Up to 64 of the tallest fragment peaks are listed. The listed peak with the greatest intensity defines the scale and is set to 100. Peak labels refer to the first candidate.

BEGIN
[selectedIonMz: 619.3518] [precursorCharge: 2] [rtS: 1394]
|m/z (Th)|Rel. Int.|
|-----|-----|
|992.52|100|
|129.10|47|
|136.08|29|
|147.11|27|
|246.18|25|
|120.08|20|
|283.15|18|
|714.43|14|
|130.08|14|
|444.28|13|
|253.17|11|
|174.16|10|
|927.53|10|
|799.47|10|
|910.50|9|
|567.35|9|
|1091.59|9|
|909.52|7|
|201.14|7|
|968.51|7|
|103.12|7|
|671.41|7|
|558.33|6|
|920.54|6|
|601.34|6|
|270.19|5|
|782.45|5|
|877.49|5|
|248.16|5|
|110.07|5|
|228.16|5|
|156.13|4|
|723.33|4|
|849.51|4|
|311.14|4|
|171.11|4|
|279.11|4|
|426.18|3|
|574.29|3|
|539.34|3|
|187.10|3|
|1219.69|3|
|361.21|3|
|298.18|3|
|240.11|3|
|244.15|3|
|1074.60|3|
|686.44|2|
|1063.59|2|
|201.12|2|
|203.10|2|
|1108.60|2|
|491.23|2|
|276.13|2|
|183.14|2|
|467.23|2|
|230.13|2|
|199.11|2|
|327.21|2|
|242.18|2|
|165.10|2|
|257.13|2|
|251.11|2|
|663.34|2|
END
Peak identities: 147.11 [y1], 246.18 [y2], 361.21 [y3], 968.51 [y8], 270.19 [b2], 714.43 [b6], 877.49 [b7], 992.52 [b8], 1091.59 [b9], 129.10 [y1-18], 253.17 [b2-17], 686.44 [a6], 1063.59 [a9], 201.12 [int. TV], 298.18 [int. PTV], 723.33 [int. PTVFYD], 120.08 [imm. F], 136.08 [imm. Y]
Peptide call: IRPTVFYDVK 0.99
Modified residues: none | Elemental formula: C59H92N14O15 | Calculated monoisotopic mass: 1236.6867 Da | Precursor mass error: +1.9 ppm | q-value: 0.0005 | Observed mass: 1236.689 Da | Cleavage: one end was not made by the enzyme | Residues whose order the peaks leave open: I1-R2, P3-F6

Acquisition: Protein digestion was performed with trypsin.